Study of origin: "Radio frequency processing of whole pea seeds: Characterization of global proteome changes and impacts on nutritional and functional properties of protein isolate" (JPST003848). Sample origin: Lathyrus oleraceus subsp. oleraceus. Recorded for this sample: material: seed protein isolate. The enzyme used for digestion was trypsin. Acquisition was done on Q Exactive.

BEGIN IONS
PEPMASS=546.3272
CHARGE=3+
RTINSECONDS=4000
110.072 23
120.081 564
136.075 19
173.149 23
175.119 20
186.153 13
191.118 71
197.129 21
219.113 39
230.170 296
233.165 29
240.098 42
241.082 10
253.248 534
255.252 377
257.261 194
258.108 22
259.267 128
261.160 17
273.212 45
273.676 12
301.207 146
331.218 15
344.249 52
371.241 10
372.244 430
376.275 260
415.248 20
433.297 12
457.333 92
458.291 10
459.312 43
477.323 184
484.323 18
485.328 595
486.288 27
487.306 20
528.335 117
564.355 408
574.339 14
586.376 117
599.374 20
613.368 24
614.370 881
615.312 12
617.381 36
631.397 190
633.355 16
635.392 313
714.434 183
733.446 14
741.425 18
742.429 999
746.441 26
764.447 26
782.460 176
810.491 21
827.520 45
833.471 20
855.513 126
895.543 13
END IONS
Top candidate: (tmt)-AALEQIFASTK(tmt)
ID confidence: 99%
Alternatives: n/a
Molecular formula: C69[13C]8H127N15[15N]2O21
Calculated mass: 1635.9602 Da
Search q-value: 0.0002
Protein: UDP-glucose 4-epimerase (KIW84_025439, A0A9D5BDK5)
Organism: Pisum sativum
Labelled peaks:
- F immonium, 120.081
- int. FA-CO, 191.118
- int. FA, 219.113
- tag ion, 230.170
- int. IF-CO, 233.165
- int. EQ-H2O, 240.098
- int. EQ, 258.108
- int. IF, 261.160
- a1, 273.212
- y3-H2O++, 273.676
- b1, 301.207
- a2, 344.249
- b2, 372.244
- y1, 376.275
- a3, 457.333
- y2-H2O, 459.312
- y2, 477.323
- b3, 485.328
- y3, 564.355
- a4, 586.376
- b4, 614.370
- y4-H2O, 617.381
- y4, 635.392
- a5, 714.434
- b5, 742.429
- y5-H2O, 764.447
- y5, 782.460
- a6, 827.520
- b6, 855.513
- y6, 895.543